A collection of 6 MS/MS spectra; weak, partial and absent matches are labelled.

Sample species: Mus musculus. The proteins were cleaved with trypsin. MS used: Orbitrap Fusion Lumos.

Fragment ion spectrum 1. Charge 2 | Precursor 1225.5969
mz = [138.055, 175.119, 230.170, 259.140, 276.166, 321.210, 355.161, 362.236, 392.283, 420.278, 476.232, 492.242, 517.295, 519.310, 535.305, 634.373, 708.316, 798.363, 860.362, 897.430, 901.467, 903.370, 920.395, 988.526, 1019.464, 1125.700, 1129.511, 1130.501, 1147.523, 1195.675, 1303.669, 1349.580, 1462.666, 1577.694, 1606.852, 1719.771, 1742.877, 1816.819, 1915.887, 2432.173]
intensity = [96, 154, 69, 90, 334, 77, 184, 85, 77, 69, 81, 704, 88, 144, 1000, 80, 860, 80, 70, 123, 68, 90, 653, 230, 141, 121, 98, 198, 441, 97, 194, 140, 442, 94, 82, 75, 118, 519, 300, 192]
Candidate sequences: no reliable match

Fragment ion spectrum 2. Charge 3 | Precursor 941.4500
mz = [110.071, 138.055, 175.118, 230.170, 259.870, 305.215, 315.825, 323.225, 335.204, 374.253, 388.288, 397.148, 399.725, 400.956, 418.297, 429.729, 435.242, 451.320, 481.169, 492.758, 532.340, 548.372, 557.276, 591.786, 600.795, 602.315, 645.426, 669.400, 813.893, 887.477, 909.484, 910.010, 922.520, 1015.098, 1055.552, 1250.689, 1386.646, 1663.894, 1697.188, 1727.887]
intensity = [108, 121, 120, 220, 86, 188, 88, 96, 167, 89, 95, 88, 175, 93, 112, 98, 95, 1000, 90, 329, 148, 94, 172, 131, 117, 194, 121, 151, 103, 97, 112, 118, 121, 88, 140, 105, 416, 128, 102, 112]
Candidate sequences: {"[+304.2071]-GLGHEADESADVGTVETTM[+15.9949]C[+45.9877]K[+304.2071] via the M+2 peak": 0.85}
Annotation: H immonium (110.071), tag ion (305.215), b4^2 (335.204), b5^2 (399.725), b6^2 (435.242), y1 (451.320), b7^2 (492.758), b3 (532.340), b8^2 (557.276), b9-18^2 (591.786), b9^2 (600.795), b4 (669.400), b11 (1386.646)

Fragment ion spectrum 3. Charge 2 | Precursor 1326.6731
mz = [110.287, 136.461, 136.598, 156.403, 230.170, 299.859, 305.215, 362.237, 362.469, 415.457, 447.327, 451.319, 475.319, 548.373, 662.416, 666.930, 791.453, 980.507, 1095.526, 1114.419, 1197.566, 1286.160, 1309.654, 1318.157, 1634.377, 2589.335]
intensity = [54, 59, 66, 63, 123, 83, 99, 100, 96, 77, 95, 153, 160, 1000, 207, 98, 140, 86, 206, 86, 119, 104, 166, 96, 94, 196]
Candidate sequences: {"(tmtpro)-GITW(diox)GEDTLM(ox)EYLENPK(tmtpro)": 0.85}
Annotation: tag ion (305.215), b1 (362.237), a2 (447.327), y1 (451.319), b2 (475.319), y2 (548.373), y3 (662.416), y4 (791.453), b6 (980.507), b7 (1095.526), b9 (1309.654), precursor-17^2 (1318.157)

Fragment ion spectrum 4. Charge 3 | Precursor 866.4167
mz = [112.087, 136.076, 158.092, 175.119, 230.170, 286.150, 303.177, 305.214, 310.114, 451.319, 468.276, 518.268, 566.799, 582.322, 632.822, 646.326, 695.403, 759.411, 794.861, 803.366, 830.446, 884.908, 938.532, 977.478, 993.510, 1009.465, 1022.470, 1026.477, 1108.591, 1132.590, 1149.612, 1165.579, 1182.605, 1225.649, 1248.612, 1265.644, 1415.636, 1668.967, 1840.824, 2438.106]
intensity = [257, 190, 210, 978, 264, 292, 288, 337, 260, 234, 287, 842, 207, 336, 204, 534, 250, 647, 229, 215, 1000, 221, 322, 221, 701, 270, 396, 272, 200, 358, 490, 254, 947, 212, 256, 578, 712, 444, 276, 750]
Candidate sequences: {"[+304.2071]-YNISREDC[+45.9877]DRYALQSQQR via the M+2 peak": 0.90}
Annotation: R-17 immonium (112.087), Y immonium (136.076), y1-17 (158.092), y1 (175.119), y2-17 (286.150), y2 (303.177), tag ion (305.214), b1 (468.276), y4 (518.268), y9-17^2 (566.799), b2 (582.322), y10^2 (632.822), y5 (646.326), b3 (695.403), y6 (759.411), y7 (830.446), b5 (938.532), y8 (993.510), y9-17 (1132.590), y9 (1149.612), b7-17 (1165.579), b7 (1182.605)

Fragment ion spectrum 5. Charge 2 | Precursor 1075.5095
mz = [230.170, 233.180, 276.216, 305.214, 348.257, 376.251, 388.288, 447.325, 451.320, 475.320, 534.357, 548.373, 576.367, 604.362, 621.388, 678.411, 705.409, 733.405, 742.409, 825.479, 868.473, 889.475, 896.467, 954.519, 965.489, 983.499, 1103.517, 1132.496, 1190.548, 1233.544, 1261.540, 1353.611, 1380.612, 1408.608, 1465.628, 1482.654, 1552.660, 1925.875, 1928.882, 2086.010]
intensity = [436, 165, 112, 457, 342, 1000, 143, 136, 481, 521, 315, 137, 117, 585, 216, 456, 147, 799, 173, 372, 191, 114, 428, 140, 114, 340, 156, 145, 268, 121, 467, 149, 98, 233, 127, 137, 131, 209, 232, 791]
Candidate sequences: {"[+304.2071]-AVEEYSC[+45.9877]EFGSM[+15.9949]K[+304.2071]": 0.90}
Annotation: tag ion (305.214), a1 (348.257), b1 (376.251), a2 (447.325), y1 (451.320), b2 (475.320), y2-64 (534.357), a3 (576.367), b3 (604.362), y3-64 (621.388), y4-64 (678.411), a4 (705.409), b4 (733.405), y4 (742.409), y5-64 (825.479), a5 (868.473), y5 (889.475), b5 (896.467), y6-64 (954.519), b6-18 (965.489), b6 (983.499), y7-64 (1103.517), b7 (1132.496), y8-64 (1190.548), a8 (1233.544), b8 (1261.540), y9-64 (1353.611), a9 (1380.612), b9 (1408.608), b10 (1465.628), y10-64 (1482.654), b11 (1552.660)

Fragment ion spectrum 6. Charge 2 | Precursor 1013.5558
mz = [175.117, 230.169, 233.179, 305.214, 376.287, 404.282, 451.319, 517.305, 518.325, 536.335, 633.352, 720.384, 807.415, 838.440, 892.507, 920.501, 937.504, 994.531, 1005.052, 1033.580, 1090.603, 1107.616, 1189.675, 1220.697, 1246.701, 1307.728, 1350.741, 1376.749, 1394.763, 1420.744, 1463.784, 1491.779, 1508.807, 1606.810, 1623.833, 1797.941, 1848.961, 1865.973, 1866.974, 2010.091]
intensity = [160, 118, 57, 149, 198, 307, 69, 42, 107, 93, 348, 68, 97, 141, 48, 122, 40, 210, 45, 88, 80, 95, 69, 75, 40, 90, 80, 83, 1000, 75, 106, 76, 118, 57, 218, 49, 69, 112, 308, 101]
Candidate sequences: {"(tmtpro)-VNNSSLIGVGYTQTLR": 0.90}
Annotation: y1 (175.117), tag ion (305.214), a1 (376.287), b1 (404.282), y4 (517.305), b2 (518.325), y7 (838.440), y8 (937.504), y9 (994.531), precursor-17^2 (1005.052), y10 (1107.616), y11 (1220.697), y12 (1307.728), y13-18 (1376.749), y13 (1394.763), y14-17 (1491.779), y14 (1508.807)